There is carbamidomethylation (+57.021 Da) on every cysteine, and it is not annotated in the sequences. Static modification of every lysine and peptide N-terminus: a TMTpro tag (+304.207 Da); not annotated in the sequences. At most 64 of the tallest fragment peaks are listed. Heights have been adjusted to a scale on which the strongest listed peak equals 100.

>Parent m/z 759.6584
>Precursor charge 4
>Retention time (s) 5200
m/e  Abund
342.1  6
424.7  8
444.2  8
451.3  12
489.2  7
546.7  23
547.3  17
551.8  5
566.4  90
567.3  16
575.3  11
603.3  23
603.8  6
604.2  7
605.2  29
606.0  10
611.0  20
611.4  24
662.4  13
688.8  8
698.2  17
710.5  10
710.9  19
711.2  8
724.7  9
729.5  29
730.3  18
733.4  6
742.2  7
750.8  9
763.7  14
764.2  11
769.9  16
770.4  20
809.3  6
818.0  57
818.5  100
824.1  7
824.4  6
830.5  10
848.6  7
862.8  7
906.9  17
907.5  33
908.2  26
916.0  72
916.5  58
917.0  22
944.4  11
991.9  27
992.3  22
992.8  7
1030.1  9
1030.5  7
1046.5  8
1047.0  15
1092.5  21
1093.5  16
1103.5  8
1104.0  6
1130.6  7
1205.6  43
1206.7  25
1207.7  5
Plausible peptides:
1. QAASWEDLPEDIKNTYDK, probability 99%
Mods: only the fixed ones; Molecular formula: C117[13C]21H214N26[15N]6O43; Monoisotopic mass: 3034.6069 Da; Error: -0.8 ppm; Explained intensity: 36%; Precursor neutral mass: 3034.604 Da; Stretches of unproven order: Q1-A3, P9-I12
Annotated peaks:
566.4,y2
916.0,y10^2
1205.6,b8
729.5,y3
1206.7,b8 13C
611.4,y10^3
1092.5,b7
1093.5,b7 13C
567.3,y2 13C
1047.0,b13^2
662.4,b4
451.3,y1
575.3,b3
944.4,y5
1030.1,y12^2
1103.5,b14^2
688.8,y6^2
848.6,b5

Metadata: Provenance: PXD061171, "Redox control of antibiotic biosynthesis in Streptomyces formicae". The sample analysed here came from Streptomyces formicae. Proteolysis: trypsin. Acquisition details: instrument Orbitrap Eclipse, fragmentation CID. Expect fragment mass errors of up to 0.5 m/z.